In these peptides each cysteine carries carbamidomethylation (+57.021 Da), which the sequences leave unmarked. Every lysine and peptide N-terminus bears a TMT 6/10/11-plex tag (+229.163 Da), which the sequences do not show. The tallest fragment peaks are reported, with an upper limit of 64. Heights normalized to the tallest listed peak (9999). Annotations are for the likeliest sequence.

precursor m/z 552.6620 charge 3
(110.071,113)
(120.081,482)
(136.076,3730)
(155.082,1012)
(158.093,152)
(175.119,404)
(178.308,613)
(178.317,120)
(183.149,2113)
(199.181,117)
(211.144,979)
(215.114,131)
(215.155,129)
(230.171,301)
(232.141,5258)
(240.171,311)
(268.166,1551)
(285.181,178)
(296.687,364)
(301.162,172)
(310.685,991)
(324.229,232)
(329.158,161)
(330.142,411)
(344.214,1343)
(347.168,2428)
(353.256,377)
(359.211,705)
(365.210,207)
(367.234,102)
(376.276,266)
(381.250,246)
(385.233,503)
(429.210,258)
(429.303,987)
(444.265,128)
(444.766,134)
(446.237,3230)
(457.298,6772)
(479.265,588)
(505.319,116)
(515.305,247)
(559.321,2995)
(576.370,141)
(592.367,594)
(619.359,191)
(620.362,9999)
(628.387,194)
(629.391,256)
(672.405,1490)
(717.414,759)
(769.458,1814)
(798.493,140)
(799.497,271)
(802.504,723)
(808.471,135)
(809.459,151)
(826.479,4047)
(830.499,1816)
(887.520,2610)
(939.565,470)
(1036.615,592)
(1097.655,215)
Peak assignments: [(175.119, "y1"), (232.141, "y2"), (347.168, "y3"), (446.237, "y4"), (559.321, "y5"), (672.405, "y6"), (769.458, "y7"), (385.233, "y7++"), (826.479, "y8"), (939.565, "y9"), (1036.615, "y10"), (344.214, "b1"), (457.298, "b2"), (620.362, "b3"), (717.414, "b4"), (830.499, "b5"), (887.520, "b6"), (1097.655, "b8"), (158.093, "y1-NH3"), (215.114, "y2-NH3"), (329.158, "y3-H2O"), (330.142, "y3-NH3"), (429.210, "y4-NH3"), (809.459, "y8-NH3"), (429.303, "a2"), (592.367, "a3"), (802.504, "a5"), (155.082, "int GP"), (183.149, "int PI-CO"), (211.144, "int PI"), (268.166, "int PIG"), (324.229, "int PLI"), (381.250, "int IGPL"), (136.076, "immonium Y"), (230.171, "intact tag")]
Proposed sequence: NIYPIGPLIVN[Deamidated]GR (firm)
PTMs: deamidation on N11 | Elemental formula: C74[13C]4H127N18[15N]O20 | Calculated monoisotopic mass: 1654.9609 Da | Mass error: +2.0 ppm | Explained intensity: 89% | Cleavages seen: 12 of 12 | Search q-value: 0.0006 | Precursor neutral mass: 1654.964 Da | Residues whose order the peaks leave open: none

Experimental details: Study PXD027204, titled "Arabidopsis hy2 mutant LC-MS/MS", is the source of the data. The analysed material came from Arabidopsis thaliana. Sample conditions: strain: Col-4; material: seedlings; genotype: wild type; medium: half-strength Murashige and Skoog, 1% sucrose, agar; fraction: 5. Peptides were produced with trypsin as the protease. Run on Orbitrap Fusion Lumos, fragmented with HCD.